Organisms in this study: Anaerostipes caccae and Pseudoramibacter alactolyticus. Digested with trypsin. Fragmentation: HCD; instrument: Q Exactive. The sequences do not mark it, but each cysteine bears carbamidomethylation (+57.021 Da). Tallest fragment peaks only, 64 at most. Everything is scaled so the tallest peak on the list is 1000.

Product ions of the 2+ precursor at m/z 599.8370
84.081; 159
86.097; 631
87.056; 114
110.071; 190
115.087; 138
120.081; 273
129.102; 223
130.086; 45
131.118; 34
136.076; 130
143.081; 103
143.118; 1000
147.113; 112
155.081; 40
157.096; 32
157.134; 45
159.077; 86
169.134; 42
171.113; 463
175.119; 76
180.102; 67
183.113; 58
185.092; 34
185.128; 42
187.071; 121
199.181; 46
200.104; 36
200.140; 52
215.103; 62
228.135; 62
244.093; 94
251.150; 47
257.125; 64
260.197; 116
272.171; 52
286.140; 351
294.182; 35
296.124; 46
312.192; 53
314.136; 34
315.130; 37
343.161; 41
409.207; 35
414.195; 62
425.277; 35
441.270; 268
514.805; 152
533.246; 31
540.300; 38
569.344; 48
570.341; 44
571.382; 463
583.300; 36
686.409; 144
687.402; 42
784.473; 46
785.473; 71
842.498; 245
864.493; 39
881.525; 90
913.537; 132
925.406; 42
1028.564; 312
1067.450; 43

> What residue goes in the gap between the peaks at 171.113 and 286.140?
Gap 115.027: aspartate (D), residue mass 115.027.

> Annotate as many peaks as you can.
147.113 (y1), 260.197 (y2), 571.382 (y5), 686.409 (y6), 785.473 (y7), 842.498 (y8), 913.537 (y9), 1028.564 (y10), 171.113 (b2), 286.140 (b3), 414.195 (b5), 129.102 (y1-H2O), 130.086 (y1-NH3), 143.118 (a2), 157.096 (internal GV), 159.077 (internal DA-CO), 187.071 (internal DA), 215.103 (internal VD), 228.135 (internal AGV), 244.093 (internal DAG), 294.182 (internal PTI-H2O), 296.124 (internal DPT-H2O), 312.192 (internal PTI), 314.136 (internal DPT), 343.161 (internal VDAG), 425.277 (internal PTIL), 84.081 (imm(K-NH3)), 86.097 (imm(L/I))

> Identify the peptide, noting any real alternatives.
#1 AVDAGVDPTILK (0.99)

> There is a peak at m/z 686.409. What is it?
The peak at m/z 686.409 is assigned to y6, which represents the last 6 residues (DPTILK), charge 1+.

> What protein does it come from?
Pyruvate:ferredoxin oxidoreductase (nifJ, E6MEU9, Pseudoramibacter alactolyticus), residues 608 to 619.